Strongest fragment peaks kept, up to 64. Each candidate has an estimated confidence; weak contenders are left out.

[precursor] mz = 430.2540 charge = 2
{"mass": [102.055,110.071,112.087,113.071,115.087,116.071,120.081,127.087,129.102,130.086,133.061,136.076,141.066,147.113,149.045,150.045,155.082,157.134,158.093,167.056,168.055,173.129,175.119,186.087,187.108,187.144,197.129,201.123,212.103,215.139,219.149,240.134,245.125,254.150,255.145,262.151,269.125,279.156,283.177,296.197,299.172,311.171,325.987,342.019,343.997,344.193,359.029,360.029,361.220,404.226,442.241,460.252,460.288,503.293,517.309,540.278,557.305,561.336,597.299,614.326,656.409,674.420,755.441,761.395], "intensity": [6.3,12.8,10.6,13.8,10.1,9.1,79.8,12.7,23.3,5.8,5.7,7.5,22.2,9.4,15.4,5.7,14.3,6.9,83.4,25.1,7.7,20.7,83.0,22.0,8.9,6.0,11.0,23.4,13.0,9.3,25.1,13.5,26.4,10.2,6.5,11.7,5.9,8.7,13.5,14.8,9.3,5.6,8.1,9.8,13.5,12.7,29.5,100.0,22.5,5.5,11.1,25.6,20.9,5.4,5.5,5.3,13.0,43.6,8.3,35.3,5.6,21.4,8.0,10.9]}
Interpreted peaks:
y1 +R: 175.119
y2 +S: 262.151
y3 +V: 361.220
y4 +V: 460.288
y5 +T: 561.336
y6 +L: 674.420
b2 +NA: 186.087
b3 +L: 299.172
y2-NH3: 245.125
y3-NH3: 344.193
y6-H2O: 656.409
a2: 158.093
immonium R-NH3: 112.087
Assignment: NALTVVSR
How sure: very strong, 99%
Modified residues: none; Calculated monoisotopic mass: 858.4923 Da; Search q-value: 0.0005; From protein: Talin-2 (O3P69_000954, A0AAW0UWY4); Position in protein: 2284-2291; Neutral mass: 858.493 Da
Likely interfering peptide: VFGPGVER (2+), giving y4 460.252, b6 557.305, y6 614.326, y7 761.395

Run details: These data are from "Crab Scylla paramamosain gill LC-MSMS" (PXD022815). The specimen is from Scylla paramamosain. Peptides were generated by digestion with trypsin. These are HCD spectra acquired on Orbitrap Fusion Lumos.